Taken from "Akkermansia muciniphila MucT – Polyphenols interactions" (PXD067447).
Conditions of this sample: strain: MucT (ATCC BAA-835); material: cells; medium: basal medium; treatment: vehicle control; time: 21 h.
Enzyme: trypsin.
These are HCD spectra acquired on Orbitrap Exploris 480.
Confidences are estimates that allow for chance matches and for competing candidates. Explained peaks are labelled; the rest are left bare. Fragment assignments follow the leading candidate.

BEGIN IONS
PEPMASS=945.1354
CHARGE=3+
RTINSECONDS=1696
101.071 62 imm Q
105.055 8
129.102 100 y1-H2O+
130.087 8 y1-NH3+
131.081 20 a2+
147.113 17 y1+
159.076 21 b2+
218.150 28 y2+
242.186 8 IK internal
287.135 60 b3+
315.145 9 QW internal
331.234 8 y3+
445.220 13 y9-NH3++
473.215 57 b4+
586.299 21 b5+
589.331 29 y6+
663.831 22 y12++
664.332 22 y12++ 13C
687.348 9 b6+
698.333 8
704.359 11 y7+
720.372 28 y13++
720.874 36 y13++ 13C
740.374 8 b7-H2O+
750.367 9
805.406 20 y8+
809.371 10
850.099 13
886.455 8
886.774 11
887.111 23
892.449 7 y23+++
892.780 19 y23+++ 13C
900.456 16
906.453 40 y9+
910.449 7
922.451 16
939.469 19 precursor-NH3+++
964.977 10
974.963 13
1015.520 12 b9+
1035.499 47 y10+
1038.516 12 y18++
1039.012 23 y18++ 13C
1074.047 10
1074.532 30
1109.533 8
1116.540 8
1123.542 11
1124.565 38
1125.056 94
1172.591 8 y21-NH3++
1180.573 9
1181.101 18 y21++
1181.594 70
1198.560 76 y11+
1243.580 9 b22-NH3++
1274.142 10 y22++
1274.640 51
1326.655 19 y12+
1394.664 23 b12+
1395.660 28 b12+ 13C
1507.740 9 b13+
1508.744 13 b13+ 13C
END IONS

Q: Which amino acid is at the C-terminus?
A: Lysine (K).

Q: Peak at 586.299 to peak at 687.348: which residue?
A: The gap equals 101.049 and corresponds to threonine (T), which has a residue mass of 101.048.

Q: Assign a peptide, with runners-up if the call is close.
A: SAQWITAKEYTDIKYETTDNGSIAK
How sure: 99%